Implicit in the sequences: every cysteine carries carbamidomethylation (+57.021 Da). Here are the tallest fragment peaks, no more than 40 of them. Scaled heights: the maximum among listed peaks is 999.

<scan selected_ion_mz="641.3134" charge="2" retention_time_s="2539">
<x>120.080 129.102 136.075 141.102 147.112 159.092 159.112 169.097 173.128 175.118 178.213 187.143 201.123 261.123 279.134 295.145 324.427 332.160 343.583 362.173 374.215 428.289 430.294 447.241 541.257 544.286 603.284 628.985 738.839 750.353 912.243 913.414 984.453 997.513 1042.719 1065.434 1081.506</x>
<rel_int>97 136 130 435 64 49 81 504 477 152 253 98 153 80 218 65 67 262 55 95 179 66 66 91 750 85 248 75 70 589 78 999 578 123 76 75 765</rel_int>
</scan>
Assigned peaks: y1 175.118, y3 374.215, y5 603.284, y6 750.353, y7 913.414, y8 984.453, y9 1081.506, y9(2+) 541.257, b2 201.123, a2 173.128, internal PA-CO 141.102, internal PA 169.097, internal PAY 332.160, imm(F) 120.080, imm(Y) 136.075
First choice: TVPAYFNDAQR, probability 0.99
Modifications: none
Formula: C57H84N16O18
Calculated mass: 1280.6149 Da
Explained intensity: 75%
Backbone bonds with an ion: 7 of 10
Neutral mass: 1280.612 Da

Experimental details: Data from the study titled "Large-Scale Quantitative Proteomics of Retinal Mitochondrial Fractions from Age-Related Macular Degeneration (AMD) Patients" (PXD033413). Taxon: Homo sapiens. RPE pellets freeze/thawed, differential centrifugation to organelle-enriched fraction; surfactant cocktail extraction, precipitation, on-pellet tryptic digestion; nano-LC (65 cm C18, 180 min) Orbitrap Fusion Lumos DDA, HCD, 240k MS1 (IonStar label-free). Sample conditions: material: retinal pigment epithelium, organelle-enriched fraction; clinical group: early AMD (Minnesota Grading System stage 2). The peptides result from digestion with trypsin. Spectra from Orbitrap Fusion Lumos.